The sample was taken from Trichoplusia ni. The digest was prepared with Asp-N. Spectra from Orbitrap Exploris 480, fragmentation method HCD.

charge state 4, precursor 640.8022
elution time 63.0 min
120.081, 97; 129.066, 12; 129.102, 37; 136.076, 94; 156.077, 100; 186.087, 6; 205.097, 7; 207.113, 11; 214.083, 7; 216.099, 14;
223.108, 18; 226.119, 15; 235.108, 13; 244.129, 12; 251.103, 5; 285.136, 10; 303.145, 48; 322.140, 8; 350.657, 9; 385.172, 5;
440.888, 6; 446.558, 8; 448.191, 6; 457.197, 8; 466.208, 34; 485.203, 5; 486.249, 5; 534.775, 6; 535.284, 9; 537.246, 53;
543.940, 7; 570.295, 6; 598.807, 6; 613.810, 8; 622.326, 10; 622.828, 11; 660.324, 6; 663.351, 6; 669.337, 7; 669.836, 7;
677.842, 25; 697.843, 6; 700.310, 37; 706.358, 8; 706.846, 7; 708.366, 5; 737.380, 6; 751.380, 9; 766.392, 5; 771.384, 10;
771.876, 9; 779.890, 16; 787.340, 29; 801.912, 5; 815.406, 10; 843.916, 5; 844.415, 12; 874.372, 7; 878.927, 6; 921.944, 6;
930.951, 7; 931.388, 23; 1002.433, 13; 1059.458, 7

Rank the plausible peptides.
{"DKKYQNKYASQFGAGSSYAYFH": 0.98}

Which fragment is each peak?
| m/z | ion |
|---|---|
| 156.077 | y(1) +H |
| 303.145 | y(2) +F |
| 466.208 | y(3) +Y |
| 537.246 | y(4) +A |
| 700.310 | y(5) +Y |
| 350.657 | y(5)^2+ |
| 787.340 | y(6) +S |
| 874.372 | y(7) +S |
| 931.388 | y(8) +G |
| 1002.433 | y(9) +A |
| 1059.458 | y(10) +G |
| 244.129 | b(2) +DK |
| 535.284 | b(4) +KY |
| 663.351 | b(5) +Q |
| 534.775 | b(8)^2+ +NKY |
| 570.295 | b(9)^2+ +A |
| 613.810 | b(10)^2+ +S |
| 677.842 | b(11)^2+ +Q |
| 751.380 | b(12)^2+ +F |
| 779.890 | b(13)^2+ +G |
| 815.406 | b(14)^2+ +A |
| 543.940 | b(14)^3+ |
| 843.916 | b(15)^2+ +G |
| 930.951 | b(17)^2+ +SS |
| 285.136 | y(2)-H2O |
| 385.172 | y(6)-H2O^2+ |
| 457.197 | y(8)-H2O^2+ |
| 226.119 | b(2)-H2O |
| 669.337 | b(11)-NH3^2+ |
| 771.384 | b(13)-NH3^2+ |
| 878.927 | b(16)-NH3^2+ |
| 921.944 | b(17)-H2O^2+ |
| 129.066 | internal GA |
| 186.087 | internal GAG |
| 205.097 | internal FG |
| 207.113 | internal YA-CO |
| 216.099 | internal SQ |
| 223.108 | internal SY-CO |
| 235.108 | internal YA |
| 251.103 | internal SY |
| 322.140 | internal YAS |
| 485.203 | internal SYAY |
| 120.081 | F immonium |
| 136.076 | Y immonium |
| 669.836 | b(11)-NH3^2+ M+1 |

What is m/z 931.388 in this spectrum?
The ion y(8) accounts for m/z 931.388: the last 8 residues (GSSYAYFH), charge 1+.

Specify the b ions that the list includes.
b2, b4, b5, b8, b9, b10, b11, b12, b13, b14, b15 and b17.